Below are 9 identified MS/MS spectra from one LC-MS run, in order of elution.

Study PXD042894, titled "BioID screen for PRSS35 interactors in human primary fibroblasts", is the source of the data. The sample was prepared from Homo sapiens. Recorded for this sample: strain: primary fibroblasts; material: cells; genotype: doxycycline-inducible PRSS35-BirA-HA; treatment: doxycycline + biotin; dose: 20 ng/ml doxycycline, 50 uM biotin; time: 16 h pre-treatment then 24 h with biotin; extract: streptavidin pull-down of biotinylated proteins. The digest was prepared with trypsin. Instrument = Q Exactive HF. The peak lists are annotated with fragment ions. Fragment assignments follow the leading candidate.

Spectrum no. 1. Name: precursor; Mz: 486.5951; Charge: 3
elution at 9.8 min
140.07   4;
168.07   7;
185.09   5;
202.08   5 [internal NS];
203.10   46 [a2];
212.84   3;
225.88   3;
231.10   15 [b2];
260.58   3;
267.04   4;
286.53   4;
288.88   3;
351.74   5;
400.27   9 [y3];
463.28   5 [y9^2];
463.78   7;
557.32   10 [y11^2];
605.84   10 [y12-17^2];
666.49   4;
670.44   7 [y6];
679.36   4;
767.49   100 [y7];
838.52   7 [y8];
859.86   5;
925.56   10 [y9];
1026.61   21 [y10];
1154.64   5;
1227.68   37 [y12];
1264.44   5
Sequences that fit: {"TENSTSAPAAKPKR": 0.99}

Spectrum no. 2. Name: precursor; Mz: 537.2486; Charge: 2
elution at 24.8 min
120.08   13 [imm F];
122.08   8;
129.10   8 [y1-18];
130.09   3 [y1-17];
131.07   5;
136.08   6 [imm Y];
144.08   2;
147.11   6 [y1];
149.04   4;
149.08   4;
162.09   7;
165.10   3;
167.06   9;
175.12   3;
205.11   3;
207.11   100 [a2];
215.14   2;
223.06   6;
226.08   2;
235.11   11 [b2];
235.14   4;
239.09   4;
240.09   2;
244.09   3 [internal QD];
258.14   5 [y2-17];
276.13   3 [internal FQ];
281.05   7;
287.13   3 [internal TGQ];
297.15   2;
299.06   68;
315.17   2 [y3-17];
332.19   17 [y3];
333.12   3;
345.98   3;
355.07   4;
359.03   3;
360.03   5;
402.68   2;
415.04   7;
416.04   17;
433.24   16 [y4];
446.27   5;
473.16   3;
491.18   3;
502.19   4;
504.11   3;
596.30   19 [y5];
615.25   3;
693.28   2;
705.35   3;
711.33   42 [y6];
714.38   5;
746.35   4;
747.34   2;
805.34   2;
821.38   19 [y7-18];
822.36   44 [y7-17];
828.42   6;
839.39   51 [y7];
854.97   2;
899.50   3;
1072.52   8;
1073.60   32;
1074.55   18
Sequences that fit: {"SFQDYTGQK": 0.99}

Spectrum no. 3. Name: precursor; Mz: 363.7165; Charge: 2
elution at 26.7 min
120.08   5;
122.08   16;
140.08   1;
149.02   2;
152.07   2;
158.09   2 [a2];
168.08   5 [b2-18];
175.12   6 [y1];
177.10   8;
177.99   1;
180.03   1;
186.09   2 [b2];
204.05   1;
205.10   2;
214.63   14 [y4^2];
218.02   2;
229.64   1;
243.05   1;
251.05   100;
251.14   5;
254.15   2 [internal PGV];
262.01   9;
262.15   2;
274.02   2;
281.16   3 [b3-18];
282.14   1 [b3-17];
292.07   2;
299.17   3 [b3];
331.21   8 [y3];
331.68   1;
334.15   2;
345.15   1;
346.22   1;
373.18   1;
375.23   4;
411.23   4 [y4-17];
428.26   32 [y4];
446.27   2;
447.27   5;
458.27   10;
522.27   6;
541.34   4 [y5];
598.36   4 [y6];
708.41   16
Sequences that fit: {"QGLPGVR": 0.99}

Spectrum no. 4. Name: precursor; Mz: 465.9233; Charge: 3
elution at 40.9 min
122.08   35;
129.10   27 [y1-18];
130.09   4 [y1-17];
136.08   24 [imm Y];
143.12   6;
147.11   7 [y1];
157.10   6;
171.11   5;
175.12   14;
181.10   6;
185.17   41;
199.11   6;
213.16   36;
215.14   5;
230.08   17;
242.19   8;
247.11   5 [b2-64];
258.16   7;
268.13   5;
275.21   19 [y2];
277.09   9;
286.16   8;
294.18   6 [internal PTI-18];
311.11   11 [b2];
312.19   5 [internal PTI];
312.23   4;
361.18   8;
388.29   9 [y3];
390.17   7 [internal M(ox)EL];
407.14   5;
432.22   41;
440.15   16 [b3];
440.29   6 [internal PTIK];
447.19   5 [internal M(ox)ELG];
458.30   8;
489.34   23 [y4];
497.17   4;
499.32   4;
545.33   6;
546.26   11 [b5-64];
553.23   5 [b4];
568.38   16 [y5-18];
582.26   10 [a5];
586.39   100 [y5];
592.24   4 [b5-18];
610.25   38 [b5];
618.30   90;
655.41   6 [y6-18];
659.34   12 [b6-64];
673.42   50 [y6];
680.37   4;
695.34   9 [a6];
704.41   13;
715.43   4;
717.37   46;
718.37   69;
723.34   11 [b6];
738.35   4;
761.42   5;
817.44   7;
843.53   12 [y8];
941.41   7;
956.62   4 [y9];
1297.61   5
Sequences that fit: {"YM(ox)ELGISPTIKK": 0.99}
Further peaks fit a co-eluting peptide: LVVWAADR, charge 2, m/z 465.26; its peaks: y1 175.12, b2 213.16, b3 312.23, y3 361.18, y4 432.22, y5 618.30, y6 717.37

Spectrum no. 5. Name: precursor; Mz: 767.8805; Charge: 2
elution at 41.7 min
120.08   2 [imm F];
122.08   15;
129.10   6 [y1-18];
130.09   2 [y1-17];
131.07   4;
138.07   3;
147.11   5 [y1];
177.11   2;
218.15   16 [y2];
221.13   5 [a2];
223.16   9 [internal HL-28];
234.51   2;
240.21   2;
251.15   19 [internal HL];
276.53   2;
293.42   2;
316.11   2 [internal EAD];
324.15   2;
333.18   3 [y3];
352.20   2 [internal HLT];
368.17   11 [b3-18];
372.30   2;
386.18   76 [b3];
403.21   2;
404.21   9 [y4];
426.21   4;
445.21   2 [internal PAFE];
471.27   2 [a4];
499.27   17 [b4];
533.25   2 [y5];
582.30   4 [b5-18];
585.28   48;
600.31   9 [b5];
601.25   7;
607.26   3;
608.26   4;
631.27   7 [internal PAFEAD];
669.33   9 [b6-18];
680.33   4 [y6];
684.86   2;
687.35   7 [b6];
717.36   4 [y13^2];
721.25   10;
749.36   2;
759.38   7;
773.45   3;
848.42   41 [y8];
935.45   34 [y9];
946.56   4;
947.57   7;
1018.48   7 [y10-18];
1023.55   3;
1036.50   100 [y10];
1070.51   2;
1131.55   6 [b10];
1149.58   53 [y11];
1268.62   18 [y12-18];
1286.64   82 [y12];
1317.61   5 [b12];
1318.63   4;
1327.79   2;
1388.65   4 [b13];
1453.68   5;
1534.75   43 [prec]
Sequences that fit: {"TFHLTSPAFEADAK": 0.99}

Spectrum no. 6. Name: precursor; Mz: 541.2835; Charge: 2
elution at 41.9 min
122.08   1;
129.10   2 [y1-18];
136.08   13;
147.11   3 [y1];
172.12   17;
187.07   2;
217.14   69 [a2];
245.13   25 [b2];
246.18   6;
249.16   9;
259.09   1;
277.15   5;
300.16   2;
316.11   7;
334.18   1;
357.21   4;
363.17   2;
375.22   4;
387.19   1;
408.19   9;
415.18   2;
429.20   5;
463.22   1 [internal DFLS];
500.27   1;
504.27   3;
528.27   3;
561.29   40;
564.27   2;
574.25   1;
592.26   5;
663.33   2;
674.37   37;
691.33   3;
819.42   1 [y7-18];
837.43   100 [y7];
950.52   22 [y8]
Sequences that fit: {"MLVDFLSEK": 0.90}

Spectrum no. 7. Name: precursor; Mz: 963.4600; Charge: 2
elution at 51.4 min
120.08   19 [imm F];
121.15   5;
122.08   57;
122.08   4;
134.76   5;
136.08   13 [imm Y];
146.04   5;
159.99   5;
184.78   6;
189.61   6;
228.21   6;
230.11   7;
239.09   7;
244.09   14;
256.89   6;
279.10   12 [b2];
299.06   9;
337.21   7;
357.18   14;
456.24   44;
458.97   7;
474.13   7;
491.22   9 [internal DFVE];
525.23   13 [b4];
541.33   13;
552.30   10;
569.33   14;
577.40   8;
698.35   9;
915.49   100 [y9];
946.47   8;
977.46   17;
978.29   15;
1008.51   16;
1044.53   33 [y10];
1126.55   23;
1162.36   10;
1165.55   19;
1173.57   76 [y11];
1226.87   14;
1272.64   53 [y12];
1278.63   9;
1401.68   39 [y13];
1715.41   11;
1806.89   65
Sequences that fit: {"YDFVEVEEPSDGTILGR": 0.90}

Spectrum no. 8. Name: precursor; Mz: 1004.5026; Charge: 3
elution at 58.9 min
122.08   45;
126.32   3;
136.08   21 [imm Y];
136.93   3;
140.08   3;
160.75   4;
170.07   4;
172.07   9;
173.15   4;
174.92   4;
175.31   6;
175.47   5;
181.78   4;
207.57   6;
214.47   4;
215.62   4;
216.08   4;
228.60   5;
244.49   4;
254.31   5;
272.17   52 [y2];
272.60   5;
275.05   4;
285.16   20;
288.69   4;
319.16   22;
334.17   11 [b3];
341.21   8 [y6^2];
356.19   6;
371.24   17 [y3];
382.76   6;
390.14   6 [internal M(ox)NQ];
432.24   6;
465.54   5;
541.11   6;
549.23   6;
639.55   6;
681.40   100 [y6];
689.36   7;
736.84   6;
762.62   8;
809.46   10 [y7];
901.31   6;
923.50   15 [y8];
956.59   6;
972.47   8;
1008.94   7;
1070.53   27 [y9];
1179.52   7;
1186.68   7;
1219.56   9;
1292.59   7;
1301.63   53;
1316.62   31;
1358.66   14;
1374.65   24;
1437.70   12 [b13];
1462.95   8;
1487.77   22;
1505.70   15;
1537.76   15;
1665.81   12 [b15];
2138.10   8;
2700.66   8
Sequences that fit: {"AVYLGELPHDQDVVEYIM(ox)NQPNVVPR": 0.90}
Further peaks fit a co-eluting peptide: NGIAFM(ox)GPPSQAMWALGDK, charge 2, m/z 1003.98; its peaks: b2 172.07, b3 285.16, y3 319.16, b4 356.19, y4 432.24, y6 689.36

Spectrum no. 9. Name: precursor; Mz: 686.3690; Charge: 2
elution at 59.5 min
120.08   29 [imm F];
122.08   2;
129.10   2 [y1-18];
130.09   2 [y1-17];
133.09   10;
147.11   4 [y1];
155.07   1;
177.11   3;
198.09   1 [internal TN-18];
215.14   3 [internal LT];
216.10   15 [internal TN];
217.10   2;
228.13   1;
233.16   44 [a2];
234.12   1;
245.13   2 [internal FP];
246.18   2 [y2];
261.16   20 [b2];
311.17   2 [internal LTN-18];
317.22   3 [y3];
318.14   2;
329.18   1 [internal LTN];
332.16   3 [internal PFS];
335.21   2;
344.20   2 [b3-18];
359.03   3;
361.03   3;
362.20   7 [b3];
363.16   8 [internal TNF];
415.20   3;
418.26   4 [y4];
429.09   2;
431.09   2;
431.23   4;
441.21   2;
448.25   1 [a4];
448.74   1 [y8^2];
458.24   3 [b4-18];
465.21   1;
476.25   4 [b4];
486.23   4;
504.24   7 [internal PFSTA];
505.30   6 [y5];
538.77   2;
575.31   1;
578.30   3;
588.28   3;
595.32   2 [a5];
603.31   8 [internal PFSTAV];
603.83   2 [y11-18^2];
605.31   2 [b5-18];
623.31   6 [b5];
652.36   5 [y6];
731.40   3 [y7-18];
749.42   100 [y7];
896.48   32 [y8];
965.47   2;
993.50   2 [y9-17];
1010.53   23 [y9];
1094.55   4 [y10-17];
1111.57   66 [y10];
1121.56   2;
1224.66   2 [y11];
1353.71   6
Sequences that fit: {"FLTNFPFSTAVK": 0.99}